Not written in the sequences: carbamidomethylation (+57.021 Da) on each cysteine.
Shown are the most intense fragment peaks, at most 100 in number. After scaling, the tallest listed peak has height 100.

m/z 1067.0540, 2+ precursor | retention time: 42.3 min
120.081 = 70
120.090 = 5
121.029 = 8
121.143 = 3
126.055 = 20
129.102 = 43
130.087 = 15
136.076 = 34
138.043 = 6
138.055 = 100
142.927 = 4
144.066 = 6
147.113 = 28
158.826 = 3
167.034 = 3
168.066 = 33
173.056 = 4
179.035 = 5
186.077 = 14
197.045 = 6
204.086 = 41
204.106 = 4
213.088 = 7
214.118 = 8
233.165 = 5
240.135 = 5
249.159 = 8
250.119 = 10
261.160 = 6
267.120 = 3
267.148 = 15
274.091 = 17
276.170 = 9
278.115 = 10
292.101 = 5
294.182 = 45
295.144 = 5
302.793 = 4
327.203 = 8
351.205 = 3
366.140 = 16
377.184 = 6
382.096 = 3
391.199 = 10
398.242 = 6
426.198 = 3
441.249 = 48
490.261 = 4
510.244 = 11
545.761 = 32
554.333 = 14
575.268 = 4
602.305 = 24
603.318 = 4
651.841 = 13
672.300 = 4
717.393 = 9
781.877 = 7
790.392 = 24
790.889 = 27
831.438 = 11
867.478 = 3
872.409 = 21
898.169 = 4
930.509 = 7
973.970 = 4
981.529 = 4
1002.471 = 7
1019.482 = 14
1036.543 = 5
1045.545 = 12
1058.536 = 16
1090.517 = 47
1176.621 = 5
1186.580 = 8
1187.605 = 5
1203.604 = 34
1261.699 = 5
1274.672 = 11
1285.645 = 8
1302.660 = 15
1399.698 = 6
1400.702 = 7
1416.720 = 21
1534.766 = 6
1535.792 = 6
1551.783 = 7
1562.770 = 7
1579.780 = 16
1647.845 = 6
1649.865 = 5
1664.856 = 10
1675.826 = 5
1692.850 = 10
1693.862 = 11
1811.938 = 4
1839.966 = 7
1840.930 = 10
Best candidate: not identified
Observed mass: 2132.093 Da

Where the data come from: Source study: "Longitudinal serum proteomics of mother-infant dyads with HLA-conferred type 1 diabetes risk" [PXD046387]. Sample: Homo sapiens. Conditions of this sample: material: cord blood serum; clinical group: HLA-conferred type 1 diabetes risk; time: birth. The protease used was trypsin. Spectra from Q Exactive HF, fragmentation method HCD.